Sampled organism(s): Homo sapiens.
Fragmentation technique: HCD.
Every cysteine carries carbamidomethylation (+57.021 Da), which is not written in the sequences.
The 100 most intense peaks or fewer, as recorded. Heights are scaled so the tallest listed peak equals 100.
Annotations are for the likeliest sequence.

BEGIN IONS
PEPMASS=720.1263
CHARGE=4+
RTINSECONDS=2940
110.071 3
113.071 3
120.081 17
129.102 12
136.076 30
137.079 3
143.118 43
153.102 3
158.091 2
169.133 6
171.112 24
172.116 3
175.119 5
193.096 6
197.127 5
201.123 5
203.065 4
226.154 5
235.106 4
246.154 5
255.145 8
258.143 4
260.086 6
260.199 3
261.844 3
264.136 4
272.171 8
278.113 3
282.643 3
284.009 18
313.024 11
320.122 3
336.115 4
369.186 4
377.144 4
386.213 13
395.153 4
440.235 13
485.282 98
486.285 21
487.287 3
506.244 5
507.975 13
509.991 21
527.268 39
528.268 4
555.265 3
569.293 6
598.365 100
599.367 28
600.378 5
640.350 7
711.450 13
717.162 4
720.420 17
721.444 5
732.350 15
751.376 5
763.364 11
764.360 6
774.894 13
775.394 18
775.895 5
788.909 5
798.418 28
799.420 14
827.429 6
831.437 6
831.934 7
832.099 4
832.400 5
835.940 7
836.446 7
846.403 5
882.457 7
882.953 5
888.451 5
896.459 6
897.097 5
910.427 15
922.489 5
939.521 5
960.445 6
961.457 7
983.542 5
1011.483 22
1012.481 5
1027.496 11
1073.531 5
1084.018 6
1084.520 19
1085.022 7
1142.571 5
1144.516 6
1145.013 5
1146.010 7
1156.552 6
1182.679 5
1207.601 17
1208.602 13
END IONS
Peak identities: y5 598.37, y4 485.28, immonium Y 136.08, y5 iso1 599.37, b21+++ 798.42, b9 1011.48, y4 iso1 486.29, immonium F 120.08, b11 1207.60, b8 910.43, y6 711.45, b11 iso1 1208.60, y3 386.21, b7 763.36, y2-NH3 255.15, y2 272.17, b17-NH3++ 961.46, y14++ 835.94, y14++ iso1 836.45, y14-NH3++ 827.43, int(PKDDL) 569.29, b19++ 1084.02, b22+++ 831.44, int(PV-CO) 169.13, y8 939.52, b9++ 506.24, int(PK) 226.15, b9 iso1 1012.48, int(PV) 197.13, b16++ 888.45, y1 175.12, int(LS) 201.12, int(SF) 235.11, y3-NH3 369.19, int(DFG) 320.12, y4 iso2 487.29, immonium Y iso1 137.08, int(YN) 278.11, y1-NH3 158.09
Peptide matches:
* KDFGDLSFTPVPKDDLYNNLIVNPR | confident
Calculated monoisotopic mass: 2876.4709 Da | Intensity explained: 52% | Cleavages seen: 12 of 24 | Order not shown by the fragments: K1-S7, P10-V11, P12-L16